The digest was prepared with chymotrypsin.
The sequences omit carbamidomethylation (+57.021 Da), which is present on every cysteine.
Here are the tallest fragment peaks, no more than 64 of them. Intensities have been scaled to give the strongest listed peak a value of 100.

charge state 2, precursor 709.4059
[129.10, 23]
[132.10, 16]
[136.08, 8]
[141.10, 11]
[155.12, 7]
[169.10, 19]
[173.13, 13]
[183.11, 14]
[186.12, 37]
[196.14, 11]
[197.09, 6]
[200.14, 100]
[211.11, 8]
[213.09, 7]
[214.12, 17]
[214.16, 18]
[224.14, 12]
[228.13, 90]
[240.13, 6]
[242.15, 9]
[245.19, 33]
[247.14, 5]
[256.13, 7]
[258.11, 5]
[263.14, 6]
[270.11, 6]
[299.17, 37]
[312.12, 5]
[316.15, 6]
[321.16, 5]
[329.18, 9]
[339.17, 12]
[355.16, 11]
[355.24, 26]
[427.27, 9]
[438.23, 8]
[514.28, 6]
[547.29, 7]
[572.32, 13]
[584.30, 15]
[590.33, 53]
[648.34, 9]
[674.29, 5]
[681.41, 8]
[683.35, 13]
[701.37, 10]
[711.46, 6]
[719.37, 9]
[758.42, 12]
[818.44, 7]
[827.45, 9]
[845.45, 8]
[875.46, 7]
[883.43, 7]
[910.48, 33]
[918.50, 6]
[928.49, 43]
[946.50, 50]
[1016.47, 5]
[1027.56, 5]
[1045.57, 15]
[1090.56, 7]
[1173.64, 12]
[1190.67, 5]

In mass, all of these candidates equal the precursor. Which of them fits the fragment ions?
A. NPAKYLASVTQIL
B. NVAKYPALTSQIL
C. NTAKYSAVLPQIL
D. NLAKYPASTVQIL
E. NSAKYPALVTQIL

Choose D, NLAKYPASTVQIL.

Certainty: 0.99
Peak assignments:
- y1, 132.10
- y2, 245.19
- b2, 228.13
- b3, 299.17
- b4, 427.27
- b5, 590.33
- b7, 758.42
- b8, 845.45
- b9, 946.50
- b10, 1045.57
- b11, 1173.64
- y3-H2O, 355.24
- b2-NH3, 211.11
- b5-H2O, 572.32
- b8-H2O, 827.45
- b9-H2O, 928.49
- b10-H2O, 1027.56
- b10-H2O^2+, 514.28
- a2, 200.14
- internal-PA-CO, 141.10
- internal-PA, 169.10
- internal-QI-CO, 214.16
- internal-QI, 242.15
- internal-PAS, 256.13
- internal-TVQ, 329.18
- internal-PASTVQ, 584.30
- Y immonium, 136.08